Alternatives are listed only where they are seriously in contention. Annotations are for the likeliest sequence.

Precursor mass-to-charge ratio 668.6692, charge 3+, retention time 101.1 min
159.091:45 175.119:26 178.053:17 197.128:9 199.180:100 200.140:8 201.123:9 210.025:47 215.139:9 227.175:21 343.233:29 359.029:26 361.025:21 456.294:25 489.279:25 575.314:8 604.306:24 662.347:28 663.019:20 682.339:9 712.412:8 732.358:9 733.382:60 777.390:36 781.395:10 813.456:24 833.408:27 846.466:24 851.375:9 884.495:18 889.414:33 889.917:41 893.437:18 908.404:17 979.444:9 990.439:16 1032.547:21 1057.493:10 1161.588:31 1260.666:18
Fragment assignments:
ion	m/z
y_5	575.314
y_6	662.347
y_7	733.382
y_8	846.466
y_9	1032.547
y_10	1161.588
y_11	1260.666
y_16++	889.414
b_2	227.175
a_2	199.180
imm(W)	159.091
y_16++ isotope	889.917
Best hit: LIGC(+57.02)DNAVEWIASGKENK (probable, 90%)
Elemental formula: C86H138N24O29S
Calculated monoisotopic mass: 2002.9782 Da
Intensity explained: 45%
Cleavages seen: 8 of 17
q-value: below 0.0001
Observed mass: 2002.986 Da
Probably mixed in: VLHEDLDAYLTQDGSVAR (3+, m/z 668.00): y_1 175.119, y_5 489.279, y_6 604.306, y_7 732.358, y_8 833.408, b_8 893.437

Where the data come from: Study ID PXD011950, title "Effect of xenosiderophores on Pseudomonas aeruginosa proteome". The sample material stems from Pseudomonas aeruginosa PAO1. The study asks how Pseudomonas aeruginosa changes its proteome when it senses siderophores made by other microbes (xenosiderophores). PAO1 was grown under iron starvation with or without different xenosiderophores, and cell lysates were analysed by shotgun proteomics in biological triplicates. Experimental condition: strain: PAO1; material: cell lysate; medium: iron-starvation medium. Protein digestion was performed with trypsin. The measurements were made on Q Exactive.